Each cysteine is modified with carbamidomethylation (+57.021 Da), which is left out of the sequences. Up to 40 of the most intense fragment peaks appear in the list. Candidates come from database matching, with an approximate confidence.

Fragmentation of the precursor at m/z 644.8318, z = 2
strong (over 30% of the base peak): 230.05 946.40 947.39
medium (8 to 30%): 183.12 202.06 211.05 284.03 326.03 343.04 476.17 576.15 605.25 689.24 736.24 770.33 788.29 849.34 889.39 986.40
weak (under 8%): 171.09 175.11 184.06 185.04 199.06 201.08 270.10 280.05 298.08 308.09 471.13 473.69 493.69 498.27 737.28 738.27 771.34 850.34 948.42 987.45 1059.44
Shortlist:
1) NDLPLMELTSR [confident]
PTMs: none
Mass error: -0.2 ppm
Share of listed intensity explained: 61%
Observed mass: 1287.649 Da
Peak identities:
175.11 → y1 +R
476.17 → y4 +LTS
605.25 → y5 +E
736.24 → y6 +M
849.34 → y7 +L
946.40 → y8 +P
473.69 → y8 2+
1059.44 → y9 +L
230.05 → b2 +ND
343.04 → b3 +L
326.03 → b3-NH3
202.06 → a2
737.28 → y6 isotope
850.34 → y7 isotope
947.39 → y8 isotope

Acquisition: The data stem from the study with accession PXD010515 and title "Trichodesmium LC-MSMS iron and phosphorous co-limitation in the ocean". The biological source of the sample is Trichodesmium erythraeum IMS101. Sample conditions: strain: IMS101. Protease: trypsin. Instrument | Orbitrap Fusion. The fragment scans are low resolution (about ±0.5 m/z).